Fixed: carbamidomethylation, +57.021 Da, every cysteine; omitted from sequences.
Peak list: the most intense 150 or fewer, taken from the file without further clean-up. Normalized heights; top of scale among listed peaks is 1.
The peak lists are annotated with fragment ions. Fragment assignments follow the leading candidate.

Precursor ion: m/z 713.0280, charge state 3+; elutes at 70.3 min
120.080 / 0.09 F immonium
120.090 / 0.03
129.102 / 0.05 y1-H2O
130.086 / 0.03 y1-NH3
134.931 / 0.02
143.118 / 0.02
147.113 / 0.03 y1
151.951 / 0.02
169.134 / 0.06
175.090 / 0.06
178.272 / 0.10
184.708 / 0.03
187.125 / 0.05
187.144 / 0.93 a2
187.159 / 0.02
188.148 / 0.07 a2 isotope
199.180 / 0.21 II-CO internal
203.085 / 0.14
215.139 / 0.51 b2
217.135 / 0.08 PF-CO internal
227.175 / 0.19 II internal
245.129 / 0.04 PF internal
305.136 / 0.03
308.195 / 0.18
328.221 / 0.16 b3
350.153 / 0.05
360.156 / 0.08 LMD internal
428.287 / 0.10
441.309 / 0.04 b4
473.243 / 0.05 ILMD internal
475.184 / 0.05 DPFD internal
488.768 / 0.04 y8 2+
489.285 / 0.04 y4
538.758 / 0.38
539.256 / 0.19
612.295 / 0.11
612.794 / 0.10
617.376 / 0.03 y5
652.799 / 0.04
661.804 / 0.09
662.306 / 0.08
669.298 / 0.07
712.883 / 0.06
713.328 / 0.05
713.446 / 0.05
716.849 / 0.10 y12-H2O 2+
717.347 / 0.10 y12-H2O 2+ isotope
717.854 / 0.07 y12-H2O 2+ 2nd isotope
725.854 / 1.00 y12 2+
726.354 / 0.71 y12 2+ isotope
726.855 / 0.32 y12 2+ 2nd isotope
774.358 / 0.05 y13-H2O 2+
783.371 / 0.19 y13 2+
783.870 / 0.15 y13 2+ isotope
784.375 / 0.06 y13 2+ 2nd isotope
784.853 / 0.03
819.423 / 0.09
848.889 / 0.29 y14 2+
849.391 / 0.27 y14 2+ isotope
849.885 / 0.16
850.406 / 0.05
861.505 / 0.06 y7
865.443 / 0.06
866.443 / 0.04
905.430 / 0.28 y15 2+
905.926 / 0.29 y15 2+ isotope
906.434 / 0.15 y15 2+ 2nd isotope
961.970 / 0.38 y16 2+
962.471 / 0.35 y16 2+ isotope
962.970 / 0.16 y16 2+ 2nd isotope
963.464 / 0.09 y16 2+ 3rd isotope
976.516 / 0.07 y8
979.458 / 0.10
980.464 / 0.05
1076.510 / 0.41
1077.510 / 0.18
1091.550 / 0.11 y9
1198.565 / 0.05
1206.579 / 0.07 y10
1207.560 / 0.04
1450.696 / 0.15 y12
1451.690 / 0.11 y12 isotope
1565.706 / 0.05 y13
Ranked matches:
1. TIILMDPFDDDLMKRGEK	99%
Molecular formula: C93H153N23O30S2
Calculated mass: 2136.0595 Da
Cleavages seen: 12 of 17
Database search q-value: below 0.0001
From protein: Long-chain-fatty-acid--CoA ligase 5 (Acsl5, Q8JZR0)
Observed mass: 2136.062 Da
Probably co-isolated: MAFPCFDEPALK, charge 2, m/z 713.33; its peaks: b2 203.085, b3 350.153, y4 428.287, y7 819.423, y8 979.458, y9 1076.510

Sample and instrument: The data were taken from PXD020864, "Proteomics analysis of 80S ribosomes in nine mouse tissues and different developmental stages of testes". organism=Mus musculus. 80S monosomes isolated; proteins extracted in urea buffer, trypsin digested, desalted on tC18 Sep-Pak; nanoLC (Easy-nLC 1200, PepMap C18 trap and 25 cm analytical column) coupled to Orbitrap Fusion Lumos. Recorded for this sample: material: liver; time: adult; extract: 80S ribosome (monosome) proteins. The peptides come from proteins digested with trypsin. Spectra from Orbitrap Fusion Lumos, fragmentation method HCD.